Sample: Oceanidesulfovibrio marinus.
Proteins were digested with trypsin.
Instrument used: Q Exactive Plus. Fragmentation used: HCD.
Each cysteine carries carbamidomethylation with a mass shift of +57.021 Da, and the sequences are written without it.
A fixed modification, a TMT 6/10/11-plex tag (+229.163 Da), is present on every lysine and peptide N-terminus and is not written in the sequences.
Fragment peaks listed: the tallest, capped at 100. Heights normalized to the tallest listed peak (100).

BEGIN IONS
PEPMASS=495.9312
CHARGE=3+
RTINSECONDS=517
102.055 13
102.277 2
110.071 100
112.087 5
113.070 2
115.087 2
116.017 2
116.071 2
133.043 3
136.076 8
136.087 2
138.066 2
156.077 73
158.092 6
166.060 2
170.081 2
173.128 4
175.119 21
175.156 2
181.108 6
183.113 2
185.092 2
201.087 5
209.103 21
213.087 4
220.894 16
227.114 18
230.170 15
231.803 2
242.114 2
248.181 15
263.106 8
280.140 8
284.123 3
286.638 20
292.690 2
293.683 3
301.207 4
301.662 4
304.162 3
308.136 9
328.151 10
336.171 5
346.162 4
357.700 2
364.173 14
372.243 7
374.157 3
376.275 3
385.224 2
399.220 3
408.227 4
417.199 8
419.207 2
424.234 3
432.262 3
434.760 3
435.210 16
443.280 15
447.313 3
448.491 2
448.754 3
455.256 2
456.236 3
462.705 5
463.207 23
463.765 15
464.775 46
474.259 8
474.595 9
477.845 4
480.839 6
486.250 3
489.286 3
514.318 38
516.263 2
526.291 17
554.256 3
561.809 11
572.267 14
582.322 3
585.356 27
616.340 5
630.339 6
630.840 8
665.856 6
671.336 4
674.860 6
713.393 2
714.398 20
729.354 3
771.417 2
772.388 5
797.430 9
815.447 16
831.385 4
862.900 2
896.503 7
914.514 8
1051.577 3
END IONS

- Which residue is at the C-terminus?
  H, that is, histidine.

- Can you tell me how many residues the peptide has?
  It contains 13 residues.

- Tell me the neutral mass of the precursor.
  1484.772 Da [(m/z − 1.00728) × 3].

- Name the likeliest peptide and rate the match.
  * AAAAAETVHAHAH (99%)

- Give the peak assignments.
  immonium H 110.071
y(1) 156.077
b(4) 514.318
b(5) 585.356
y(2)-H2O 209.103
y(5)^2 286.638
b(6) 714.398
y(2) 227.114
b(9)^2 526.291
y(4) 435.210
b(7) 815.447
tag ion 230.170
b(3) 443.280
y(5) 572.267
y(3) 364.173
immonium E 102.055
b(10)^2 561.809
b(7)-H2O 797.430
y(4)-H2O 417.199
b(8) 914.514
internal AHA 280.140
b(11)^2 M+1 630.840
b(2) 372.243
b(8)-H2O 896.503
b(11)^2 630.339
b(12)^2 665.856
y(6)^2 336.171
internal AE 201.087
y(7) 772.388
b(1) 301.207
y(3)-H2O 346.162
y(6) 671.336
b(9) 1051.577
y(1)-H2O 138.066

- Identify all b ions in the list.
  b1, b2, b3, b4, b5, b6, b7, b8, b9, b10, b11 and b12.

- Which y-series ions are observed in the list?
  y1, y2, y3, y4, y5, y6 and y7.

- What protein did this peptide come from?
  Rubrerythrin family protein (DQK91_17010, A0A6P1ZDZ5), residues 43 to 55.

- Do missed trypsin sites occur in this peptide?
  None were missed.